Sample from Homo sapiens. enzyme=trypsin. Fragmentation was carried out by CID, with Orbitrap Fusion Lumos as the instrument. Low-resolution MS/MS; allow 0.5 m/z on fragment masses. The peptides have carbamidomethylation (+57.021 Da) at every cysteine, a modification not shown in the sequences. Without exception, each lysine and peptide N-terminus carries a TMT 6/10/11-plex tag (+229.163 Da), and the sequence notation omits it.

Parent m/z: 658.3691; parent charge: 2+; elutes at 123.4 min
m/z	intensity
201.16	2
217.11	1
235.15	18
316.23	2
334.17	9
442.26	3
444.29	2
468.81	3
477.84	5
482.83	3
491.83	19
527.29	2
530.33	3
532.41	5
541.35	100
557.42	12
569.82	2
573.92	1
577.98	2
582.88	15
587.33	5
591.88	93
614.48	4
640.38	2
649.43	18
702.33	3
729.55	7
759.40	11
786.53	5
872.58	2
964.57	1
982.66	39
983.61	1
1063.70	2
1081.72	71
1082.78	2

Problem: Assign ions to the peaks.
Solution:
- 235.15: y2+ +TD
- 334.17: y3+ +V
- 530.33: y5+ +PV
- 587.33: y6+ +G
- 702.33: y7+ +D
- 759.40: y8+ +G
- 872.58: y9+ +L
- 444.29: b2+ +TL
- 557.42: b3+ +L
- 614.48: b4+ +G
- 729.55: b5+ +D
- 786.53: b6+ +G
- 982.66: b8+ +PV
- 1081.72: b9+ +V
- 217.11: y2-H2O+
- 316.23: y3-H2O+
- 964.57: b8-H2O+
- 1063.70: b9-H2O+
- 649.43: precursor-H2O++
- 983.61: b8+ isotope
- 1082.78: b9+ isotope

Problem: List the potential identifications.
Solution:
1. TLLGDGPVVTD: 99%